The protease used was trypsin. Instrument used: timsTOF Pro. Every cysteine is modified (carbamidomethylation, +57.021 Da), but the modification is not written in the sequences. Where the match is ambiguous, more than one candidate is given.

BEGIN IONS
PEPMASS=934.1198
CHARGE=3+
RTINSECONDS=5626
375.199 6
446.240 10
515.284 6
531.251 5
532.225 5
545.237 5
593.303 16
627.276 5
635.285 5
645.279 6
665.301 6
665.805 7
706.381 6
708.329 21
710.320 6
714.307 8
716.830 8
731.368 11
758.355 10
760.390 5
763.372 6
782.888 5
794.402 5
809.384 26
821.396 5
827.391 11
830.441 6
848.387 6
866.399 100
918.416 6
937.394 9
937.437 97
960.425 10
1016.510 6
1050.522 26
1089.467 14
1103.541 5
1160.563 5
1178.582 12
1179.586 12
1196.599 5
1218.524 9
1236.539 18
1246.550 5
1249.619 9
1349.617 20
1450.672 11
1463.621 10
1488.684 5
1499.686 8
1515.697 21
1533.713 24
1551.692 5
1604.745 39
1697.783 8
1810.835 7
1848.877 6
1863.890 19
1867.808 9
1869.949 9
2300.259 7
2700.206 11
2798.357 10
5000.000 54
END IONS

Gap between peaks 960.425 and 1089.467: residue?
A residue mass of 129.043, that of glutamate (E), matches the observed gap of 129.042.

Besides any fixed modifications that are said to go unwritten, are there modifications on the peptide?
None to report.

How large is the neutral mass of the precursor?
The expression (m/z − 1.00728) × 3 evaluates to 2799.338 Da.

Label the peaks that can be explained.
375.20 = y3+, 446.24 = y4+, 593.30 = y5+, 708.33 = y6+, 809.38 = y7+, 866.40 = y8+, 937.44 = y9+, 1050.52 = y10+, 1178.58 = y11+, 1249.62 = y12+, 782.89 = y15++, 645.28 = b6+, 960.43 = b9+, 1089.47 = b10+, 1236.54 = b11+, 1349.62 = b12+, 1450.67 = b13+, 1551.69 = b14+, 1863.89 = b17+, 848.39 = y8-H2O+, 1160.56 = y11-H2O+, 627.28 = b6-H2O+, 714.31 = b7-H2O+, 827.39 = b8-H2O+, 1218.52 = b11-H2O+, 1533.71 = b14-H2O+, 1604.75 = b15-H2O+, 1179.59 = y11+ 13C

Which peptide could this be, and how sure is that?
SVTDQNSLDEFLTTAQLAGTDFAAER
ID confidence: 99%

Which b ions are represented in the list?
b6, b9, b10, b11, b12, b13, b14 and b17.

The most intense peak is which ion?
It is y8+ at m/z 866.399: the last 8 residues (GTDFAAER), charge 1+.

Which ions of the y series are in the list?
y3, y4, y5, y6, y7, y8, y9, y10, y11, y12 and y15.